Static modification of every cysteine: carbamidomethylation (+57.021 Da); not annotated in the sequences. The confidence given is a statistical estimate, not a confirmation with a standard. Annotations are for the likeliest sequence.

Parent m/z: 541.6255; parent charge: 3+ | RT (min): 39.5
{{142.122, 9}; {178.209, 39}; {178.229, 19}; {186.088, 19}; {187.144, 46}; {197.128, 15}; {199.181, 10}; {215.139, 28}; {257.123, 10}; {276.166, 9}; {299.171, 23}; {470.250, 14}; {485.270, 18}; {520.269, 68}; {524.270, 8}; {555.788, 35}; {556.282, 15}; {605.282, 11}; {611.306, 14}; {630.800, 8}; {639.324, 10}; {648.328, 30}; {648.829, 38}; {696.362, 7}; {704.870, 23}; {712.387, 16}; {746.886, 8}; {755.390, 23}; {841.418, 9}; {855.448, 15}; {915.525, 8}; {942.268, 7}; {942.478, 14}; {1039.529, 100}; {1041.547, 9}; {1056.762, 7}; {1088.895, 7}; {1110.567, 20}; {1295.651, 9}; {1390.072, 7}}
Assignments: 276.166 y2 +TR, 470.250 y4 +GH, 712.387 y5 +K[GG], 942.478 y7 +TE, 1039.529 y8 +P, 520.269 y8++, 1110.567 y9 +A, 555.788 y9++, 1295.651 y11 +GQ, 648.328 y11++, 704.870 y12++ +I, 755.390 y13++ +T, 215.139 b2 +IT, 611.306 y10-NH3++, 639.324 y11-H2O++, 696.362 y12-NH3++, 746.886 y13-NH3++, 197.128 b2-H2O, 187.144 a2, 186.088 int GQ, 257.123 int GQA, 299.171 int IGQ, 648.829 y11++ isotope
Top candidate: ITIGQAPTEK[GG]GHTR (very strong, 99%)
PTMs: a diglycine remnant of ubiquitin on K10
Mass error: +0.6 ppm
Explained intensity: 74%
Taxon: Homo sapiens

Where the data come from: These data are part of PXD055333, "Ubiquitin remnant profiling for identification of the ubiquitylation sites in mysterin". The biological material was derived from Homo sapiens. Experimental condition: strain: HEK293T; material: cells; genotype: mysterin RING finger mutant (H4014N) overexpression; extract: K-ε-GG ubiquitin remnant peptide enrichment. The digest was prepared with trypsin. Fragment spectra were generated by HCD and measured on Orbitrap Fusion Lumos.